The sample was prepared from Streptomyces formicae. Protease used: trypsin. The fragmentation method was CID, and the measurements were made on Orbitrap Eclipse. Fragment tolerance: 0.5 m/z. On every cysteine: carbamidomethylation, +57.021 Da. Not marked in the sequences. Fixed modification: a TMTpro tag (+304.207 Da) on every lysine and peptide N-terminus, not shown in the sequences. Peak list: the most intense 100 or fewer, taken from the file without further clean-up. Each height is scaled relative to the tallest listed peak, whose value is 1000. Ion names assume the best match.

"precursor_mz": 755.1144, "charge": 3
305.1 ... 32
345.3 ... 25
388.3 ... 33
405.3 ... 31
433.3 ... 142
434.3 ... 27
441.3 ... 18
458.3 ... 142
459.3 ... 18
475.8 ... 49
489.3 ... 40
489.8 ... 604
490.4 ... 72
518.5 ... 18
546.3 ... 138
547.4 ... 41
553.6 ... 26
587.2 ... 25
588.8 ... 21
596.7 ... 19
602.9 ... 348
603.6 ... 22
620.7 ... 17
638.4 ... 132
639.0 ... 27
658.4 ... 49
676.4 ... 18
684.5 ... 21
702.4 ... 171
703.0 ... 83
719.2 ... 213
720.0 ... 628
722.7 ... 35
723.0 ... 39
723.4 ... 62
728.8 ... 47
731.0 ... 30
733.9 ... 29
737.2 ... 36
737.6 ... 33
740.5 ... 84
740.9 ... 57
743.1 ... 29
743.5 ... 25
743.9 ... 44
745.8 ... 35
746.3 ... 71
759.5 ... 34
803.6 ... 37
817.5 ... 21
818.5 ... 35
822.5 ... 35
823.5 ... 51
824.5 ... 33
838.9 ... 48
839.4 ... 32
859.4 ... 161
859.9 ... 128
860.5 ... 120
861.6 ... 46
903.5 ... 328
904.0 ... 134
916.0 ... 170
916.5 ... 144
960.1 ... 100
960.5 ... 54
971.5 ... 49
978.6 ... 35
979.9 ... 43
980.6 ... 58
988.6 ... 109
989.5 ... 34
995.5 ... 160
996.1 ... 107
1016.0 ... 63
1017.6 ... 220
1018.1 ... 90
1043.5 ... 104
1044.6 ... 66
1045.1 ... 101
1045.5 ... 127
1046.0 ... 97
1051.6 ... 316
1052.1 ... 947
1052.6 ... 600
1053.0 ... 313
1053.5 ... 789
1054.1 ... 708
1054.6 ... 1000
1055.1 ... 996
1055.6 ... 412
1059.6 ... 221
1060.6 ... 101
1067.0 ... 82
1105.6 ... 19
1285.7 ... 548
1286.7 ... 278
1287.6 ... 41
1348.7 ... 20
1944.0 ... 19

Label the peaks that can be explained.
mz,ion
345.3,y3
458.3,y4
587.2,y5
658.4,y6
759.5,y7
988.6,y9
1059.6,y10
1285.7,y12
859.4,y13²⁺
916.0,y14²⁺
433.3,b1
546.3,b2
978.6,b3
489.8,b3²⁺
602.9,b5²⁺
638.4,b6²⁺
702.4,b7²⁺
803.6,b9²⁺
838.9,b10²⁺
903.5,b11²⁺
960.1,b12²⁺
995.5,b13²⁺
1045.5,b14²⁺
971.5,y9-NH3
405.3,a1
518.5,a2
434.3,b1+i
459.3,y4+i
547.4,b2+i
989.5,y9+i
1060.6,y10+i
1286.7,y12+i

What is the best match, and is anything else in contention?
1. QIKPEAQTTAEIAVR, firm

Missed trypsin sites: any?
No.

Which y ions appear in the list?
y3, y4, y5, y6, y7, y9, y10, y12, y13 and y14.

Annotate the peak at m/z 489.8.
The ion at m/z 489.8 is b3²⁺, corresponding to the first 3 residues (QIK), charge 2+.

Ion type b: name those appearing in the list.
b1, b2, b3, b5, b6, b7, b9, b10, b11, b12, b13 and b14.